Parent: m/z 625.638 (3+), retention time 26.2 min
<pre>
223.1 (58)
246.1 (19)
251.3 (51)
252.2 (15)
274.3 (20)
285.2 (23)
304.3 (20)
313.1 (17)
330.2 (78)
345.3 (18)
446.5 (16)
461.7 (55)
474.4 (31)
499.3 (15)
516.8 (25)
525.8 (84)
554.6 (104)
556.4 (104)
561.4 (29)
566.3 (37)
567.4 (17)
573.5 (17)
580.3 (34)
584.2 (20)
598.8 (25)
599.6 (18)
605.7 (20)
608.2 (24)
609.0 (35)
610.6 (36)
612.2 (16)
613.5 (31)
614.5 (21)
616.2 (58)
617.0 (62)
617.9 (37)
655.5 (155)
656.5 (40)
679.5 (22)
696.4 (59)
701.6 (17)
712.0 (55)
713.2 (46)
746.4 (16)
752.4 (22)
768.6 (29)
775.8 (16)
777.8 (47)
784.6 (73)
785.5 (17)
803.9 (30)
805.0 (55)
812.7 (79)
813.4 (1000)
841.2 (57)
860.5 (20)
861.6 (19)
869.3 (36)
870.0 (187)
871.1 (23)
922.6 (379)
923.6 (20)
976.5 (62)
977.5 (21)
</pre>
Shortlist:
  HIAEDSDRKYE(cam)EVAR [uncertain, 50%]
  HIAEDSDRK(cam)YEEVAR [outside chance, 20%]
  HIAEDSD(cam)RKYEEVAR [outside chance, 15%]
Observed mass: 1873.892 Da
Labelled peaks for the first candidate: y4 474.4 | y8²⁺ 554.6 | y10²⁺ +SD 655.5 | b2 +HI 251.3 | b5 +AED 566.3 | a2 223.1 | b5 isotope 567.4

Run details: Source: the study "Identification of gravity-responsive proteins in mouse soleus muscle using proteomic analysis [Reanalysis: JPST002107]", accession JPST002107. In terms of species, the sample is from Mus musculus. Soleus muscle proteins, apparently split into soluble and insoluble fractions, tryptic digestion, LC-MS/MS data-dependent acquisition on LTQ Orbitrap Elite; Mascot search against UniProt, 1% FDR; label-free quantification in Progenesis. Experimental condition: strain: C57BL/6J; material: soleus muscle; treatment: hypergravity. Proteolysis was carried out with trypsin. Measured on LTQ Orbitrap Elite. MS2 resolution: low (0.5 m/z tolerance).